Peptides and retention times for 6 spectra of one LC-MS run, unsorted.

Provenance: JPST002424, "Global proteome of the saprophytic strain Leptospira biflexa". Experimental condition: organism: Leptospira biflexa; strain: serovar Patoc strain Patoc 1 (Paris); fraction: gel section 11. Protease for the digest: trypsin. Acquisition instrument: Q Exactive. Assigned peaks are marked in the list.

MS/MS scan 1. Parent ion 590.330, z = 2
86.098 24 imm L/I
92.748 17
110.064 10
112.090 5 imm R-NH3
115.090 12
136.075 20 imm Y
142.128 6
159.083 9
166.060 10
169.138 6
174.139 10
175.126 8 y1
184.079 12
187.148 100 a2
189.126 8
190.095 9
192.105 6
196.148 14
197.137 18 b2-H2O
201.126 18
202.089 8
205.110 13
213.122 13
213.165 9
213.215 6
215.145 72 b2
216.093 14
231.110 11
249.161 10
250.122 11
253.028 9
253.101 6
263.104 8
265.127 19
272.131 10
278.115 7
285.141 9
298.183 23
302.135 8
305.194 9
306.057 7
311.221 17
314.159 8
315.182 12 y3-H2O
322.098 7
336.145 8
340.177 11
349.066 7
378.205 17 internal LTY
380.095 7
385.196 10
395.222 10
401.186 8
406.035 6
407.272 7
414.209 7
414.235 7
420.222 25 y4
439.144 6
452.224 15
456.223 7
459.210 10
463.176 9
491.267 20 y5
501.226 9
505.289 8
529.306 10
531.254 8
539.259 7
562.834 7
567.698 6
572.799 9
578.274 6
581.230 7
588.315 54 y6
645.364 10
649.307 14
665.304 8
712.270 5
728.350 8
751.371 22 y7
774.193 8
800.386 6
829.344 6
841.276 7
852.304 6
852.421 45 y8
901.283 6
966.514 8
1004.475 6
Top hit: LTLTYPASTGR
Confidence: 0.99
Eluted at 54.5 min

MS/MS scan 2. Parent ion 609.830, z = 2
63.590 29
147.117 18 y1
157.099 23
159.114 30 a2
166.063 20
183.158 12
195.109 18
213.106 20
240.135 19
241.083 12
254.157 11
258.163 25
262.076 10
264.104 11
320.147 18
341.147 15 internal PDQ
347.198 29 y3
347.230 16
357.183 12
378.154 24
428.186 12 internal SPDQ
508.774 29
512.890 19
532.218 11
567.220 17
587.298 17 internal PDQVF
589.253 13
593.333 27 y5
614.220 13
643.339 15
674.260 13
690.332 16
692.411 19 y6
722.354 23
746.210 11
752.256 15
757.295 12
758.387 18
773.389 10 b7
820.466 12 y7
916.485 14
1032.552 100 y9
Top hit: VSPDQVFVAEK
Confidence: 0.99
Eluted at 55.6 min

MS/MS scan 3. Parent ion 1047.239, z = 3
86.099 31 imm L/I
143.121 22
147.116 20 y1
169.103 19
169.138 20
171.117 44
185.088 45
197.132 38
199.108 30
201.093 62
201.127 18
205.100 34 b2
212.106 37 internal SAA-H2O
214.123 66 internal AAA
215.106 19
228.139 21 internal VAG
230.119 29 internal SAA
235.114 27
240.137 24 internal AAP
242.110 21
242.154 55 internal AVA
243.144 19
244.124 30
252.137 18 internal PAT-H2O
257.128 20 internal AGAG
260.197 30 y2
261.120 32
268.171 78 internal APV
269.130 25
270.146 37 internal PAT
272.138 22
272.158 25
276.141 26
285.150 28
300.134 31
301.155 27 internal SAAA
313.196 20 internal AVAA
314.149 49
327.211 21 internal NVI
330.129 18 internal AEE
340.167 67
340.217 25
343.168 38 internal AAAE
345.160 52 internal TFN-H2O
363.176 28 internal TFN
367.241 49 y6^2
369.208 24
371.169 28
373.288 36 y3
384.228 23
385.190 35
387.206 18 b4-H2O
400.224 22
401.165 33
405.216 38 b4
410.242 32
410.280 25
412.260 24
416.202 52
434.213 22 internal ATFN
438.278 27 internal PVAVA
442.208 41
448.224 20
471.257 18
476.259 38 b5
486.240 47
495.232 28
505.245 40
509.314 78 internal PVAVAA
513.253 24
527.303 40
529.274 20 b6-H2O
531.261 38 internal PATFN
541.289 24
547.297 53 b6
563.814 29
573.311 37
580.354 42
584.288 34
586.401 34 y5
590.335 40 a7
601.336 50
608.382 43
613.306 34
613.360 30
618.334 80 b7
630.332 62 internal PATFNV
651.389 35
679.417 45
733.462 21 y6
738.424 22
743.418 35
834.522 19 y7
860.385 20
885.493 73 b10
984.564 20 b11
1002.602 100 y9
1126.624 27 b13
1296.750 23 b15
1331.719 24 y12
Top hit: FGISAAAPVAVAAVAGAGGGAAAAEEPATFNVILK
Confidence: 0.99
Eluted at 133.2 min

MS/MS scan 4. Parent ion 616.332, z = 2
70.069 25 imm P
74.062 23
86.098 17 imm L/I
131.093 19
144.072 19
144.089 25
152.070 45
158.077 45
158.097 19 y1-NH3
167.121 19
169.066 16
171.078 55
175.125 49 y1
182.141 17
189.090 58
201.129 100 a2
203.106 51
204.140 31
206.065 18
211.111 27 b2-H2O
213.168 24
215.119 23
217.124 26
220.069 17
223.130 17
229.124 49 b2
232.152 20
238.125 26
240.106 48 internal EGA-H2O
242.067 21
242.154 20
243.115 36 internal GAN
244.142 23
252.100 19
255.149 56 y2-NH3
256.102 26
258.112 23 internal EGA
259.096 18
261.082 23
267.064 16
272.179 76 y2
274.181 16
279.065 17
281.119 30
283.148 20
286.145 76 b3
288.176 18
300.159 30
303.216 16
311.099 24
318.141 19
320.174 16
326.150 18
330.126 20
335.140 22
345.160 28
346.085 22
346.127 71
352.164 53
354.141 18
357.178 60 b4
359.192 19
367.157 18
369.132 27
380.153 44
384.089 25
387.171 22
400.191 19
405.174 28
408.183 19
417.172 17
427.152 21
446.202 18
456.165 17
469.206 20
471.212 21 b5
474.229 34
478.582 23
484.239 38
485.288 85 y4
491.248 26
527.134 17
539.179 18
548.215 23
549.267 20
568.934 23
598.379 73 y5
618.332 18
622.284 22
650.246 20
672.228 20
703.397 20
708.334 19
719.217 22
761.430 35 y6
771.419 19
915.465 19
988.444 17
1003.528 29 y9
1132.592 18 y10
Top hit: VEGANYLVNPR
Confidence: 0.99
Eluted at 49.5 min

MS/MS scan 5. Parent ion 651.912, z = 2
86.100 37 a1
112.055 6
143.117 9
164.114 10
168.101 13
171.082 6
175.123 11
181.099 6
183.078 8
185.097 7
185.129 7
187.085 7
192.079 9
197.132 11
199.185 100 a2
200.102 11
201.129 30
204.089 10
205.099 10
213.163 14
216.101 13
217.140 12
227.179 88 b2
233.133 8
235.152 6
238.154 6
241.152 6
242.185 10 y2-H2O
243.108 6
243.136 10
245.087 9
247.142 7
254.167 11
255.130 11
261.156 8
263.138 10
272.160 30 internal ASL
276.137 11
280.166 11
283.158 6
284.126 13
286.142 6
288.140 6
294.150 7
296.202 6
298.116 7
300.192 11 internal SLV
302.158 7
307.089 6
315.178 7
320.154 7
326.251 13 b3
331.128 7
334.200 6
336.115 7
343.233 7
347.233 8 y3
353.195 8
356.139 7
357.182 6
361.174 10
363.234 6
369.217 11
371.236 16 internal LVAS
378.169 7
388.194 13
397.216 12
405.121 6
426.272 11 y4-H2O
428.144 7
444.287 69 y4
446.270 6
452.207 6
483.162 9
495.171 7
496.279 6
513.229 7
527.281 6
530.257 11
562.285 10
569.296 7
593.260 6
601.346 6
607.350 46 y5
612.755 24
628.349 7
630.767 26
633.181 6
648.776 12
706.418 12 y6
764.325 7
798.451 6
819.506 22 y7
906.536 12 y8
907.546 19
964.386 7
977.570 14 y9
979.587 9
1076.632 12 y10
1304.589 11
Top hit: LLVASLVYPSLK
Confidence: 0.99
Eluted at 101.0 min

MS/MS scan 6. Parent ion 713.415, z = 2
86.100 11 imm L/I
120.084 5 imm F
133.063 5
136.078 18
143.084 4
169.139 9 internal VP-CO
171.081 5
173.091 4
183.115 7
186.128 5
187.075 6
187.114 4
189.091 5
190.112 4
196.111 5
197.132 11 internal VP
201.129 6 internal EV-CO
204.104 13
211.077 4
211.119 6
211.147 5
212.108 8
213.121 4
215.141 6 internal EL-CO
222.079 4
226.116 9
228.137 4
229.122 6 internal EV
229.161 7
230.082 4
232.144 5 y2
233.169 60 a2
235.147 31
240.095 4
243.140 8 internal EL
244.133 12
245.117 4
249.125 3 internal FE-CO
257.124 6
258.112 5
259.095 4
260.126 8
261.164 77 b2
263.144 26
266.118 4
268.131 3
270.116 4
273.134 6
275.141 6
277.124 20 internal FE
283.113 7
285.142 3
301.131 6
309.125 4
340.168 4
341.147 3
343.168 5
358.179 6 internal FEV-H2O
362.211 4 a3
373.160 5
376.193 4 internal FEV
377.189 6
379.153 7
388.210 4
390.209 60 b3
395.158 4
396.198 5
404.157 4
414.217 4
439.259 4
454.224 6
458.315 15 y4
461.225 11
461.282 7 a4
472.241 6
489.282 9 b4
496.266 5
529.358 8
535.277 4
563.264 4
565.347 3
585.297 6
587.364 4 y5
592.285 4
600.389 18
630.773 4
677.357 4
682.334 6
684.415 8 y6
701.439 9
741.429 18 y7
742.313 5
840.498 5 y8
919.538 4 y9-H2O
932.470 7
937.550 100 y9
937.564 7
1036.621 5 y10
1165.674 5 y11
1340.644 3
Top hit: IFEVPVGPELLGR
Confidence: 0.99
Eluted at 107.0 min